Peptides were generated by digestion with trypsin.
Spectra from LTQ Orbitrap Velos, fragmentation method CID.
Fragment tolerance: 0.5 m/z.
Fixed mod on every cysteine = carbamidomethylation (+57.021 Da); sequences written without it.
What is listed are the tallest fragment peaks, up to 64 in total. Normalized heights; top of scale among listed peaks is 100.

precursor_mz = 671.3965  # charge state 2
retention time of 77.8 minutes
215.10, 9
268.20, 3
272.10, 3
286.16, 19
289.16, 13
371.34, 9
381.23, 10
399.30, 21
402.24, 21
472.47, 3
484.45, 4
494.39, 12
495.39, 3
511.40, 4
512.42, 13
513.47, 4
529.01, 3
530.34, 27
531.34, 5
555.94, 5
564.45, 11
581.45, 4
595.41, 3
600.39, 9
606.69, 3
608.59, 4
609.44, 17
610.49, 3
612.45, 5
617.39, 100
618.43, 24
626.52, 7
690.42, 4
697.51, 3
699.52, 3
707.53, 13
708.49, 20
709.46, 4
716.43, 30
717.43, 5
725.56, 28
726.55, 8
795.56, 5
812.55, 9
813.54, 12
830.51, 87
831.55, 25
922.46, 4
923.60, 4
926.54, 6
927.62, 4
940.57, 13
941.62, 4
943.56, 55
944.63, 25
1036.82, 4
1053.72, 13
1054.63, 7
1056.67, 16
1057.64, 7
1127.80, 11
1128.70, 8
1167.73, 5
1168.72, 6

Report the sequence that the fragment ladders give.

With m/z 671.3965 and charge 2+, the precursor has a neutral mass of 1340.778 Da.

y ions: C-terminus first, starting mass water plus a proton (19.018):
y2 289.16: +270.14 = tentatively N + R, order unknown
y3 402.24: +113.08 = L/I
y4 530.34: +128.10 = K/Q
y5 617.39: +87.05 = S
y6 716.43: +99.04 = V
y7 830.51: +114.08 = N
y8 943.56: +113.05 = L/I
y9 1056.67: +113.11 = L/I
y10 1127.80: +71.13 = A
Delta (MH+ - last y): 213.99 = tentatively D + V, or L/I + T, order unknown

Reading from the N-terminal end, the b series starts at a proton (1.007):
b2 215.10: +214.09 = tentatively D + V, or L/I + T, order unknown
b3 286.16: +71.06 = A
b4 399.30: +113.14 = L/I
b5 512.42: +113.12 = L/I
b6 626.52: +114.10 = N
b7 725.56: +99.04 = V
b8 812.55: +86.99 = S
b9 940.57: +128.02 = K/Q
b10 1053.72: +113.15 = L/I
b11 1167.73: +114.01 = N
From the last b ion to the whole peptide (MH+ - H2O): 156.05 = R

Combined: <gap 214.09>ALLNVS(K/Q)LNR. These steps give only the mass of each gap. Any L could be I.

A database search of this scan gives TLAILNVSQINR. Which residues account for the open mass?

TL accounts for the 214.09 gap (calc. 214.132).
The peptide's calculated mass is 1340.778 Da.

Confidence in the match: secure, 99%
Fragment matches: {"215.10": "b2", "268.20": "b3-H2O", "272.10": "y2-NH3", "286.16": "b3", "289.16": "y2", "371.34": "a4", "381.23": "b4-H2O", "399.30": "b4", "402.24": "y3", "472.47": "y8^2", "484.45": "a5", "494.39": "b5-H2O", "512.42": "b5", "513.47": "b5 iso1", "529.01": "y9^2", "530.34": "y4", "531.34": "y4 iso1", "564.45": "y10^2", "600.39": "y5-NH3", "609.44": "b6-NH3", "610.49": "b6-NH3 iso1", "617.39": "y5", "618.43": "y5 iso1", "626.52": "b6", "697.51": "a7", "707.53": "b7-H2O", "708.49": "b7-NH3", "709.46": "b7-NH3 iso1", "716.43": "y6", "717.43": "y6 iso1", "725.56": "b7", "726.55": "b7 iso1", "795.56": "b8-NH3", "812.55": "b8", "813.54": "y7-NH3", "830.51": "y7", "831.55": "y7 iso1", "923.60": "b9-NH3", "926.54": "y8-NH3", "927.62": "y8-NH3 iso1", "940.57": "b9", "941.62": "b9 iso1", "943.56": "y8", "944.63": "y8 iso1", "1053.72": "b10", "1054.63": "b10 iso1", "1056.67": "y9", "1057.64": "y9 iso1", "1127.80": "y10", "1128.70": "y10 iso1", "1167.73": "b11"}